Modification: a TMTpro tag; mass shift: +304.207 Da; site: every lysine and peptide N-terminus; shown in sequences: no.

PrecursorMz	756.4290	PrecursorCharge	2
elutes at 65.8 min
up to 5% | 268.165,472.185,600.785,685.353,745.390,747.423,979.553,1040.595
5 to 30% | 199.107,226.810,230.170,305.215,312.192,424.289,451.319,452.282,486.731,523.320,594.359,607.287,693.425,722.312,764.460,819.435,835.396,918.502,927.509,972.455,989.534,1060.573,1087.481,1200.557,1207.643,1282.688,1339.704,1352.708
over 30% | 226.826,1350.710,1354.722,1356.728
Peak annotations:
y(8): 819.435
y(9): 918.502
y(10): 989.534
y(11): 1060.573
b(1): 452.282
b(2): 523.320
b(3): 594.359
b(4): 693.425
b(5): 764.460
b(7): 979.553
a(1): 424.289
precursor-H2O^2: 747.423
cleaved tag: 305.215
Rank 1: FAAVATNLSTGR
Chance of being right: 0.99
PTMs: only the fixed ones
Matched intensity: 23%
Cleavages seen: 6 of 11
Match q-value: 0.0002
Measured neutral mass: 1510.843 Da
Residues whose order the peaks leave open: T6-N7, L8-R12

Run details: The protease here was trypsin. Analysis was carried out on Orbitrap Fusion Lumos.